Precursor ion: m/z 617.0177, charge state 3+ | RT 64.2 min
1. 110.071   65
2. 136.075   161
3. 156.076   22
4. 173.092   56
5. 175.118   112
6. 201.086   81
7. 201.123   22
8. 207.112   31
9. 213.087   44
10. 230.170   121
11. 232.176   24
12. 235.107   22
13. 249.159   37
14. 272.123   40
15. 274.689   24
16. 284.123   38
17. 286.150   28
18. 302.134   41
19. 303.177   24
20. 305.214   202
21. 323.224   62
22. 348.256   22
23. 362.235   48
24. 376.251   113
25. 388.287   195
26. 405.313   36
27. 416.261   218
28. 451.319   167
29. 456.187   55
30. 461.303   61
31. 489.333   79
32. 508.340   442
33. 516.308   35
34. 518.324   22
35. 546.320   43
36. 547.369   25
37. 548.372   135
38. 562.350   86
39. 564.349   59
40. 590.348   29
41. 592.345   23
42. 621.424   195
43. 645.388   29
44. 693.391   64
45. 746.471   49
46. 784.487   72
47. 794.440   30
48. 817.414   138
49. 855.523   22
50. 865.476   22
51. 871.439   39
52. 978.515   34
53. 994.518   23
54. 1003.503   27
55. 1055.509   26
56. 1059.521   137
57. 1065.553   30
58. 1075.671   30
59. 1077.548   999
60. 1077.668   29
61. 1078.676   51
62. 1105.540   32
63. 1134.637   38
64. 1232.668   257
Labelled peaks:
451.32 y1
508.34 y2
621.42 y3
784.49 y4
855.52 y5
564.35 b2
693.39 b3
794.44 b4
865.48 b5
994.52 b6
1065.55 b7
272.12 int. AEA
284.12 int. ETA-H2O
302.13 int. ETA
136.08 imm. Y
305.21 whole tag
Call: MK[TMTpro]ETAEAYLGK[TMTpro]
Chance of being right: 99%
PTMs: a TMTpro tag on K2 and a TMTpro tag on K11
Share of listed intensity explained: 29%
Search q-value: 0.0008
From protein: Endoplasmic reticulum chaperone BiP (Hspa5, P20029)
Position in protein: 154-164
Neutral mass: 1848.031 Da
Order not shown by the fragments: M1-K2

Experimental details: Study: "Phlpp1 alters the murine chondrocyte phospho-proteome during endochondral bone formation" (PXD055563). Taxon: Mus musculus. Enzyme: trypsin. For these measurements the instrument was Orbitrap Fusion Lumos.